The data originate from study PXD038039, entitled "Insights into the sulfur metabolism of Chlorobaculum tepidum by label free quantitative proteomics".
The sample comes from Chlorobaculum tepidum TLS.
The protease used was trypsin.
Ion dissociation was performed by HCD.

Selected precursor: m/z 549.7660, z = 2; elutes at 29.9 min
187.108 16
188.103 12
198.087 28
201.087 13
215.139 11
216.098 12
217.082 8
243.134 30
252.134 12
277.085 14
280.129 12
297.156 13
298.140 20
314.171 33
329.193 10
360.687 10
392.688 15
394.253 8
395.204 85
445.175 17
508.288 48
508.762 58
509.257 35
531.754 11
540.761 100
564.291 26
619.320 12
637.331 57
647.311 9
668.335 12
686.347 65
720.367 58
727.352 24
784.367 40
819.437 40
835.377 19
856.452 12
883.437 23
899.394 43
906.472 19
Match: QSVM[+15.9949]ELGYR
Confidence: 0.99
Modified residues: oxidation on M4; Matched intensity: 62%; From protein: Exopolyphosphatase, putative (CT1713, Q8KBS0); Position in protein: 330-338; Taxon: Chlorobaculum tepidum; Order not shown by the fragments: Q1-S2, G7-R9
Peak identities:
187.108 16 internal SV
188.103 12 a2
198.087 28 b2-H2O
201.087 13 unassigned
215.139 11 internal EL-CO
216.098 12 b2
217.082 8 unassigned
243.134 30 internal EL
252.134 12 unassigned
277.085 14 internal M[+15.9949]E
280.129 12 unassigned
297.156 13 b3-H2O
298.140 20 b3-NH3
314.171 33 unassigned
329.193 10 unassigned
360.687 10 y6-CH4SO^2
392.688 15 y6^2
394.253 8 unassigned
395.204 85 y3
445.175 17 b4-NH3
508.288 48 y4
508.762 58 unassigned
509.257 35 unassigned
531.754 11 unassigned
540.761 100 precursor-H2O^2
564.291 26 unassigned
619.320 12 y5-H2O
637.331 57 y5
647.311 9 unassigned
668.335 12 unassigned
686.347 65 unassigned
720.367 58 y6-CH4SO
727.352 24 unassigned
784.367 40 y6
819.437 40 y7-CH4SO
835.377 19 unassigned
856.452 12 unassigned
883.437 23 y7
899.394 43 unassigned
906.472 19 y8-CH4SO